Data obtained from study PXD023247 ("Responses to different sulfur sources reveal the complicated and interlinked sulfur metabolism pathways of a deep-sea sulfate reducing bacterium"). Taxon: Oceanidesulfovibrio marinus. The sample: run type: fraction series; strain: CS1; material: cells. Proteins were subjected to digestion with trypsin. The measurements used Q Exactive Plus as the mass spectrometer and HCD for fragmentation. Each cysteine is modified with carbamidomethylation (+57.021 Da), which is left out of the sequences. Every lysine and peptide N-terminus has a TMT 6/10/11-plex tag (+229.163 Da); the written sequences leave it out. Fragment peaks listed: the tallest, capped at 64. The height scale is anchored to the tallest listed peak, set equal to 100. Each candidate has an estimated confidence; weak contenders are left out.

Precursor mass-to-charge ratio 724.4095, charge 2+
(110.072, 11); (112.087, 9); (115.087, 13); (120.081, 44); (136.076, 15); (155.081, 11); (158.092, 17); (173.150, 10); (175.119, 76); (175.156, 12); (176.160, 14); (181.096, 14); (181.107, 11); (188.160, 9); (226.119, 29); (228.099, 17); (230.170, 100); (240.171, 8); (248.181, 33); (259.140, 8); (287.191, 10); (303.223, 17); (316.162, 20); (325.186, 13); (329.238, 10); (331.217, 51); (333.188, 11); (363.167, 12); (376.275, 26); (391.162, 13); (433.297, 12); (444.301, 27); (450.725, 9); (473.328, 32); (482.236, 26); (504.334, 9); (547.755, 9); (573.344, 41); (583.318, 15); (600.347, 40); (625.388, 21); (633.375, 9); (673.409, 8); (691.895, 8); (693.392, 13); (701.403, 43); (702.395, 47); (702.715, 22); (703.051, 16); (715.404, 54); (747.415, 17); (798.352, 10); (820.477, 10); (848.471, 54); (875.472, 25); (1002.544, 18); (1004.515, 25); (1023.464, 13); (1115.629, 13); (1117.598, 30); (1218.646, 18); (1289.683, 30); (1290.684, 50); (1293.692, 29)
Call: TLEQFPGIGTR (confidence 99%)
Formula: C62[13C]4H107N16[15N]O19
Calculated monoisotopic mass: 1446.8034 Da
Mass error: +0.7 ppm
Intensity explained: 55%
Backbone bonds with an ion: 8 of 10
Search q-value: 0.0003
Protein: Crp/Fnr family transcriptional regulator (DQK91_04920, A0A6P1ZJV6)
Protein positions: 137-147
Organism: Oceanidesulfovibrio marinus
Order taken from the database: P6-G7, G9-T10
Peak identities: 175.119 -> y1, 333.188 -> y3, 600.347 -> y6, 747.415 -> y7, 875.472 -> y8, 1004.515 -> y9, 1117.598 -> y10, 331.217 -> b1, 444.301 -> b2, 573.344 -> b3, 701.403 -> b4, 848.471 -> b5, 1002.544 -> b7, 1115.629 -> b8, 158.092 -> y1-NH3, 259.140 -> y2-NH3, 316.162 -> y3-NH3, 583.318 -> y6-NH3, 303.223 -> a1, 673.409 -> a4, 820.477 -> a5, 715.404 -> precursor-H2O^2+, 155.081 -> int PG, 325.186 -> int PGIG, 112.087 -> Imm-R-NH3, 120.081 -> Imm-F, 230.170 -> cleaved tag